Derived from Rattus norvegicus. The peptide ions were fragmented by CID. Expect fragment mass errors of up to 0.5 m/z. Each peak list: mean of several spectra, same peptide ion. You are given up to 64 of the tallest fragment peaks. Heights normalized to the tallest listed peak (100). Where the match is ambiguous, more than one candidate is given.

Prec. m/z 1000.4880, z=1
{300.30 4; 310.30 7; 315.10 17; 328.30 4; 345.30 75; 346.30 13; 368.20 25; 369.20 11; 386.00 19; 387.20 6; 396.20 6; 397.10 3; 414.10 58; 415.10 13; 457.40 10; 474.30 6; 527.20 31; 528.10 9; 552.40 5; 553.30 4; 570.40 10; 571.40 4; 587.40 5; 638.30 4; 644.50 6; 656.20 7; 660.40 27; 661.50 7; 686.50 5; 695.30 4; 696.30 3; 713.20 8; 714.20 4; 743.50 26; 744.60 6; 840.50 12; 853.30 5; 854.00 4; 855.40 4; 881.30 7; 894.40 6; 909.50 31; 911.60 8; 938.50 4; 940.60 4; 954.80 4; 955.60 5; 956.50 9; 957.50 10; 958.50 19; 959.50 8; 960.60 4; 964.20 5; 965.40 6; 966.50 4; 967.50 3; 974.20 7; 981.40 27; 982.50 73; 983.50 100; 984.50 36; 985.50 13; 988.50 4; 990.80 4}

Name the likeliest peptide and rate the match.
* C(pyrocam)NGVLEGIR: confident, 99%

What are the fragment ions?
* 345.30 = y3
* 743.50 = y7
* 315.10 = b3
* 414.10 = b4
* 527.20 = b5
* 840.50 = y8-NH3
* 396.20 = b4-H2O
* 638.30 = b6-H2O
* 695.30 = b7-H2O
* 982.50 = parent-H2O
* 983.50 = parent-NH3
* 415.10 = b4 13C
* 528.10 = b5 13C
* 744.60 = y7 13C

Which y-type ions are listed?
y3 and y7.

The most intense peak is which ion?
Identity of m/z 983.50: parent-NH3 - the whole peptide after loss of ammonia.